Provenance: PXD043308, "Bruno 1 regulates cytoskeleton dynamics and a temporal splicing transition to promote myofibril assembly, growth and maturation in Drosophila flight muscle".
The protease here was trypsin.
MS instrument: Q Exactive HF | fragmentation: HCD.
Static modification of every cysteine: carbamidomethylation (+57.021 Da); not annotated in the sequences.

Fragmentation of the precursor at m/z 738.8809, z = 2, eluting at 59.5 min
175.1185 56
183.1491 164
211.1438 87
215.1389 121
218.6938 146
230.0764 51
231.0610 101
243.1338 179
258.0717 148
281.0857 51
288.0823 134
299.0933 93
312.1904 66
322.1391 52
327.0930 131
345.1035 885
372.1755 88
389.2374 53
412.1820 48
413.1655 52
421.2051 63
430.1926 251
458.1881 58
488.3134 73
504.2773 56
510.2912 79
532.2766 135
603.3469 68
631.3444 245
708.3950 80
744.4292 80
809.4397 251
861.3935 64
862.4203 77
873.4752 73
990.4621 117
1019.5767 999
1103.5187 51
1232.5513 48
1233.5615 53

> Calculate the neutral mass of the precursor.
Applying (m/z − 1.00728) × 2 yields 1475.747 Da.

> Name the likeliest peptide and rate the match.
DDGGIPITGYVIEK [very strong]

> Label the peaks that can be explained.
int IP-28 183.1491, int IP 211.1438, int IT 215.1389, int DGG 230.0764, b2 231.0610, int IE 243.1338, b3 288.0823, int PIT 312.1904, int TGY 322.1391, b4-18 327.0930, b4 345.1035, y3 389.2374, int TGYV 421.2051, a5 430.1926, b5 458.1881, y9^2+ 510.2912, int PITGY 532.2766, int PITGYV 631.3444, y6 708.3950, y7 809.4397, y9 1019.5767

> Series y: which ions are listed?
y3, y6, y7 and y9.

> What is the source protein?
Bent, isoform F (bt, D1YSG0), residues 3322 to 3335.

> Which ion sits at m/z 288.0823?
Peak at m/z 288.0823, assigned b3: the first 3 residues (DDG), charge 1+.

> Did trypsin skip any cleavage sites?
No site was missed.